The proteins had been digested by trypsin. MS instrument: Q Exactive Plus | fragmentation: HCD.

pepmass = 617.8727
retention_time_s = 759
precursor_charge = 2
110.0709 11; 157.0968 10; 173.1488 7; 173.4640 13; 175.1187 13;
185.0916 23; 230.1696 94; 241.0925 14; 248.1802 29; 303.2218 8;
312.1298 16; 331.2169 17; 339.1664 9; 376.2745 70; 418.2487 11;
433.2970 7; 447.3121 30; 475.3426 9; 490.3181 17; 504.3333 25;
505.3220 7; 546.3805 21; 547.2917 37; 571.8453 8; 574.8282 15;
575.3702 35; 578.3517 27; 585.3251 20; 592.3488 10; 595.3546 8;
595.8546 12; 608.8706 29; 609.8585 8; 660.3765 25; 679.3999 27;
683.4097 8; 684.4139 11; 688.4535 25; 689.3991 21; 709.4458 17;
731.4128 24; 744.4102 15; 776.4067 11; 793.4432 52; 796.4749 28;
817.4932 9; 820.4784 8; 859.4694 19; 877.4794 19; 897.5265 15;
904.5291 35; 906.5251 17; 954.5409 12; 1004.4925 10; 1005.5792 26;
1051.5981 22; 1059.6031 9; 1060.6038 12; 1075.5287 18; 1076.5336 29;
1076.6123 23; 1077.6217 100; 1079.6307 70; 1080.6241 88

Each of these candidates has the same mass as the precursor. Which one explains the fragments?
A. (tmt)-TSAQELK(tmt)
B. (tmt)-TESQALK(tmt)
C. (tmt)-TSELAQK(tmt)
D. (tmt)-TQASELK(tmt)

(C)

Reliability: 0.99
Identified fragments: 230.1696 intact tag, 376.2745 y1, 547.2917 b3, 904.5291 y6, 575.3702 y3, 608.8706 parent-H2O++, 660.3765 b4, 688.4535 y4, 504.3333 y2, 731.4128 b5, 859.4694 b6, 331.2169 b1, 418.2487 b2, 817.4932 y5, 303.2218 a1